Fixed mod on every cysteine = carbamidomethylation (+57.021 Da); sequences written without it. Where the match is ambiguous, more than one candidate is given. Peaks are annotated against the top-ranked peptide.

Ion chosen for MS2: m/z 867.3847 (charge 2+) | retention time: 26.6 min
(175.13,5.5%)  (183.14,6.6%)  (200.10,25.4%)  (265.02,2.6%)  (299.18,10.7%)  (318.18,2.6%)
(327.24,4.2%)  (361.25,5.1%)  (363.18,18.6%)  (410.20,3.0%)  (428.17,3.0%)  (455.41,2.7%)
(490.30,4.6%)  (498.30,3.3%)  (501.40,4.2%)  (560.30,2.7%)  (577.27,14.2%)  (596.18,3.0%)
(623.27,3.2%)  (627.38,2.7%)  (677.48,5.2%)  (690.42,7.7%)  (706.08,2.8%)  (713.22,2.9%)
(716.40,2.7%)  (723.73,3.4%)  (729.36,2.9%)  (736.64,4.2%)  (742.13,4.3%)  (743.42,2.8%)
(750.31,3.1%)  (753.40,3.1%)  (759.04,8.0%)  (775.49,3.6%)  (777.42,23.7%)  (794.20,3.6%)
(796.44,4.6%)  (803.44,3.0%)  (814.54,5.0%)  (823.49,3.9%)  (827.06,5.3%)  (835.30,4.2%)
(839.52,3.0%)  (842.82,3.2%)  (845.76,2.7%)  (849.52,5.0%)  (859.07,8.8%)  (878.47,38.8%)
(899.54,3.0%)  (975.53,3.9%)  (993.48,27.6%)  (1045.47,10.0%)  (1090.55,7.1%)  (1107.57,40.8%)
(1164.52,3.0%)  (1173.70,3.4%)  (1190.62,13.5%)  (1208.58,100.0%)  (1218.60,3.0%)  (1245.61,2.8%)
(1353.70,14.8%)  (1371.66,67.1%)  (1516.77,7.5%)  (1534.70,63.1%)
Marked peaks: 175.13 is y(1) +R, 361.25 is y(3) +AD, 490.30 is y(4) +E, 577.27 is y(5) +S, 690.42 is y(6) +L, 777.42 is y(7) +S, 878.47 is y(8) +T, 993.48 is y(9) +D, 1107.57 is y(10) +N, 1208.58 is y(11) +T, 1371.66 is y(12) +Y, 1534.70 is y(13) +Y, 200.10 is b(2) +AQ, 363.18 is b(3) +Y, 627.38 is b(5) +YT, 560.30 is y(5)-NH3, 975.53 is y(9)-H2O, 1090.55 is y(10)-NH3, 1190.62 is y(11)-H2O, 1353.70 is y(12)-H2O, 1516.77 is y(13)-H2O, 183.14 is b(2)-NH3, 498.30 is a(4)
Call: AQYYTNDTSLSEADR, confident
Modified residues: none; Chemical formula: C72H108N20O30; Monoisotopic mass: 1732.7540 Da; Precursor error: +0.5 ppm; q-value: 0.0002; Stretches of unproven order: A1-Q2, A13-D14

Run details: Digest: trypsin. Note that the instrument was Orbitrap Fusion Lumos. MS2 resolution: low (0.5 m/z tolerance).